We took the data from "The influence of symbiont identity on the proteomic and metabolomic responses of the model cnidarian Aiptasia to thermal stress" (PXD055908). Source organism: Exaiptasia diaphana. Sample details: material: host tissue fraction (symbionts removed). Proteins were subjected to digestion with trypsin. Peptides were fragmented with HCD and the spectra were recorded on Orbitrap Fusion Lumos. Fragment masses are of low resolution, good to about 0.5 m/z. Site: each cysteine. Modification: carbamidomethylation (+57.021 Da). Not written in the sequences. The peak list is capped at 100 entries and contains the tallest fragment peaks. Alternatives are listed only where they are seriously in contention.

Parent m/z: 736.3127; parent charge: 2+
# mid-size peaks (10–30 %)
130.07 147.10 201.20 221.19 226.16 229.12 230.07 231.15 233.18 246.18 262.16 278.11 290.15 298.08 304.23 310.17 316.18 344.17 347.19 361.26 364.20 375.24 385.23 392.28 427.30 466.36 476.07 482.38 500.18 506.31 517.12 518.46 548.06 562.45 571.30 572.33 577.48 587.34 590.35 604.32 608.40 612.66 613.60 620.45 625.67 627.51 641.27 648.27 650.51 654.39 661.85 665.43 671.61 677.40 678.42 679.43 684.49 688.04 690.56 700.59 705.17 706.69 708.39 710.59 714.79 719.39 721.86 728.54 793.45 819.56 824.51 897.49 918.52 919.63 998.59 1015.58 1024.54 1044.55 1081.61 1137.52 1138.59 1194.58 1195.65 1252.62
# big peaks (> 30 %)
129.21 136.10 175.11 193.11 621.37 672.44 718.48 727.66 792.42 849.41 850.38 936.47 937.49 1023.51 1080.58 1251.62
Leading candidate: GYGGGGSSGGGGPYGER
Posterior probability: 99%
Could also be: -
Mods: none | Molecular formula: C60H86N20O24 | Backbone bonds with an ion: 13 of 16 | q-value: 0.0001 | Neutral mass: 1470.611 Da
Ions assigned: 136.10 = immonium Y, 175.11 = y1, 193.11 = a2, 221.19 = b2, 278.11 = b3, 304.23 = y2, 344.17 = y3-NH3, 361.26 = y3, 364.20 = a5, 392.28 = b5, 506.31 = y4-H2O, 604.32 = y5-NH3, 621.37 = y5, 678.42 = y6, 727.66 = parent-H2O++, 792.42 = y8, 793.45 = y8 iso1, 849.41 = y9, 850.38 = y9 iso1, 936.47 = y10, 937.49 = y10 iso1, 1023.51 = y11, 1024.54 = y11 iso1, 1080.58 = y12, 1081.61 = y12 iso1, 1137.52 = y13, 1138.59 = y13 iso1, 1194.58 = y14, 1195.65 = y14 iso1, 1251.62 = y15, 1252.62 = y15 iso1